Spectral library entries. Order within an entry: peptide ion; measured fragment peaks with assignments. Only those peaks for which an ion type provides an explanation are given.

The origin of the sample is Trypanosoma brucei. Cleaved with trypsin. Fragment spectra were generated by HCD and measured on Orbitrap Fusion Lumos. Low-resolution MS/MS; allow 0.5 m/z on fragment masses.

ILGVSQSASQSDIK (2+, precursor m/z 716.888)
```text
129.14   38 <y1-18>
147.12   18 <y1>
199.21   100 <a2>
227.22   68 <b2>
260.21   26 <y2>
284.17   86 <b3>
355.30   24 <a4>
357.21   14 <y3-18>
375.22   15 <y3>
418.23   13 <y8^2+>
462.31   24 <y4>
590.34   17 <y5>
659.35   19 <y6-18>
677.44   36 <y6>
707.67   36 <p-18^2+>
748.47   28 <y7>
835.53   63 <y8>
836.52   18 <y8 isotope>
946.51   16 <y9-17>
963.54   19 <y9>
1050.58   87 <y10>
1051.62   48 <y10 isotope>
1206.69   62 <y12>
1207.67   30 <y12 isotope>
```
Assignment confidence: confident

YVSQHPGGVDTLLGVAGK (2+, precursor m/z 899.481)
```text
147.06   18 <y1>
204.16   33 <y2>
235.14   31 <a2>
263.15   23 <b2>
275.16   49 <y3>
431.34   22 <y5>
544.34   23 <y6>
571.42   19 <b11^2+>
587.36   56 <a5>
598.34   18 <b5-17>
615.29   39 <b5>
616.33   21 <b5 isotope>
660.96   25 <y14^2+>
758.50   19 <y8>
768.69   21 <y16^2+>
890.54   40 <p-18^2+>
1183.71   100 <y13>
1184.69   57 <y13 isotope>
1254.70   19 <b12>
1424.75   20 <b14>
1425.80   16 <b14 isotope>
```
Assignment confidence: confident

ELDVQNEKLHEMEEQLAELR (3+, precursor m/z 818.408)
```text
175.19   18 <y1>
215.22   100 <a2>
225.25   33 <b2-18>
243.18   22 <b2>
288.31   37 <y2>
358.27   32 <b3>
488.38   30 <y4>
601.49   26 <y5>
729.49   31 <y6>
812.72   17 <p-18^3+>
858.59   33 <y7>
878.28   16 <y14^2+>
935.26   43 <y15^2+>
987.64   34 <y8>
988.62   18 <y8 isotope>
999.33   33 <y16^2+>
1048.91   33 <y17^2+>
1106.41   61 <y18^2+>
1118.65   57 <y9>
1119.63   30 <y9 isotope>
1247.69   49 <y10>
1248.68   34 <y10 isotope>
1384.77   54 <y11>
1385.75   39 <y11 isotope>
1497.82   24 <y12>
1498.85   17 <y12 isotope>
```
Assignment confidence: confident

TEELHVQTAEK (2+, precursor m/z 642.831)
```text
129.14   100 <y1-18>
147.12   69 <y1>
203.17   73 <a2>
231.14   100 <b2>
360.17   67 <b3>
406.89   49 <y7^2+>
448.28   40 <y4>
519.06   29 <y9-18^2+>
576.35   49 <y5>
610.36   38 <b5>
675.43   68 <y6>
709.41   31 <b6>
812.55   71 <y7>
813.52   33 <y7 isotope>
1054.64   27 <y9>
```
Assignment confidence: confident

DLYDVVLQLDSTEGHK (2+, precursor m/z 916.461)
```text
201.13   89 <a2>
211.20   33 <b2-18>
229.15   87 <b2>
284.18   25 <y2>
341.19   27 <y3>
392.19   28 <b3>
470.32   22 <y4>
507.26   93 <b4>
606.33   72 <b5>
607.32   24 <b5 isotope>
658.29   50 <y6>
773.41   44 <y7>
802.77   22 <y14^2+>
886.48   49 <y8>
997.52   42 <y9-17>
1014.56   42 <y9>
1015.53   24 <y9 isotope>
1127.69   100 <y10>
1128.72   35 <y10 isotope>
1226.73   74 <y11>
1227.66   41 <y11 isotope>
1325.79   20 <y12>
1440.89   31 <y13>
```
Assignment confidence: confident